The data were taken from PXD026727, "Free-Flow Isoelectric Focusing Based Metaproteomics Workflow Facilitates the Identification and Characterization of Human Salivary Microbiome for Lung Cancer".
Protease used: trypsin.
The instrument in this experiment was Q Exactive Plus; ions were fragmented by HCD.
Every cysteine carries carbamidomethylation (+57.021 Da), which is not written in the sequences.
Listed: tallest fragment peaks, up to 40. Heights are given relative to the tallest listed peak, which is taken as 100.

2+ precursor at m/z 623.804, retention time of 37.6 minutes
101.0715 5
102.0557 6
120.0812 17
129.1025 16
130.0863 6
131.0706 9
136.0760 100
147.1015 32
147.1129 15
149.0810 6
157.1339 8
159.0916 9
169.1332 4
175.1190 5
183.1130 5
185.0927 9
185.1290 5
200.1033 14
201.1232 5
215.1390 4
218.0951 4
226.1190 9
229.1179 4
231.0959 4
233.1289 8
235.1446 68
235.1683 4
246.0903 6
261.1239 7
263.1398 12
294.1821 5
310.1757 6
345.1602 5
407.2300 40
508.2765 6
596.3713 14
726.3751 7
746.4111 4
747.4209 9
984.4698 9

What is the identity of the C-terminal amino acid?
The residue is lysine (K).

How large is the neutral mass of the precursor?
1245.593 Da, i.e. (m/z − 1.00728) × 2.

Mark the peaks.
* 147.1129 = y1
* 310.1757 = y2
* 407.2300 = y3
* 508.2765 = y4
* 726.3751 = y6
* 984.4698 = y8
* 263.1398 = b2
* 129.1025 = y1-H2O
* 130.0863 = y1-NH3
* 235.1446 = a2
* 201.1232 = VE-CO internal
* 229.1179 = VE internal
* 233.1289 = PY-CO internal
* 261.1239 = PY internal
* 102.0557 = Imm-E
* 120.0812 = Imm-F
* 136.0760 = Imm-Y

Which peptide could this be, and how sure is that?
1. YVEEFATPYK (prob. 0.99)

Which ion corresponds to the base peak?
That peak, m/z 136.0760, is Imm-Y: the immonium ion of tyrosine.

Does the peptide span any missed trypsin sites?
No missed cleavages.

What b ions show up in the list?
b2.

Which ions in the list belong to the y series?
y1, y2, y3, y4, y6 and y8.